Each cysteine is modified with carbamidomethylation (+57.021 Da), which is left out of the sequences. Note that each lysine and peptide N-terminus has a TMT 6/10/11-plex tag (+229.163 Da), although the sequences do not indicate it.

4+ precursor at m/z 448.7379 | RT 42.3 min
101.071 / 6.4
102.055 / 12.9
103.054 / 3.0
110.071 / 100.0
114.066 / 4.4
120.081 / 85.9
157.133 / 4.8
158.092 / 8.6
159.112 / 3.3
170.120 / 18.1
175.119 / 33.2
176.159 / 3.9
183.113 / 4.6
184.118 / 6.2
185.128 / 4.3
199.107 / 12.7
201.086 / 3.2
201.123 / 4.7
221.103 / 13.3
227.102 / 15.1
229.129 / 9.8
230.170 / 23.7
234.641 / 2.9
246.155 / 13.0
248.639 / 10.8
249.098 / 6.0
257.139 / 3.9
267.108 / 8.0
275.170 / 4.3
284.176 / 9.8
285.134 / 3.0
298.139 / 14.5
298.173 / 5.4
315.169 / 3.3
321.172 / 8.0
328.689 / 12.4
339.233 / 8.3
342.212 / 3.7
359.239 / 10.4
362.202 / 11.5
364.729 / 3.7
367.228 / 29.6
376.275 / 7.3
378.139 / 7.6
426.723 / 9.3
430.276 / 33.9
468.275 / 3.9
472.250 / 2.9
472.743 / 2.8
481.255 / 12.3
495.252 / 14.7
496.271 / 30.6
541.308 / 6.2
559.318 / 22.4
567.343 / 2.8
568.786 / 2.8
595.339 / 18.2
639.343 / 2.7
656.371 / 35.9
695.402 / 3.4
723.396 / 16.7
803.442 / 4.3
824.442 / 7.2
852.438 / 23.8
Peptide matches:
1) HEVQEHFPEALAR, probability 0.99
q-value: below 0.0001
Neutral mass: 1790.922 Da
Residues whose order the peaks leave open: none
Annotation: 101.071 (immonium Q), 102.055 (immonium E), 110.071 (immonium H), 120.081 (immonium F), 157.133 (internal AL-CO), 158.092 (y1-NH3), 175.119 (y1), 184.118 (b1^2), 185.128 (internal AL), 199.107 (internal PE-CO), 201.086 (internal EA), 227.102 (internal PE), 229.129 (y2-NH3), 230.170 (tag ion), 246.155 (y2), 248.639 (b2^2), 249.098 (internal EH-H2O), 257.139 (internal HF-CO), 267.108 (internal EH), 285.134 (internal HF), 298.139 (internal PEA), 298.173 (b3^2), 328.689 (y6^2), 339.233 (a1), 342.212 (y3-NH3), 359.239 (y3), 362.202 (b4^2), 367.228 (b1), 426.723 (b5^2), 430.276 (y4), 468.275 (a2), 495.252 (b6^2), 496.271 (b2), 541.308 (y5-H2O), 559.318 (y5), 567.343 (a3), 568.786 (b7^2), 595.339 (b3), 639.343 (y6-NH3), 656.371 (y6), 695.402 (a4), 723.396 (b4), 803.442 (y7), 824.442 (a5), 852.438 (b5)

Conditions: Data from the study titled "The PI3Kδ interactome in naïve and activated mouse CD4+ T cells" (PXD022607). Material from Mus musculus was analysed. Sample details: material: CD4+ T cell blasts; extract: streptavidin affinity purification; mixed: p110δ-AviTag vs control pull-down, unstimulated vs TCR-stimulated. Digestion: trypsin. Acquisition details: instrument Q Exactive Plus, fragmentation HCD.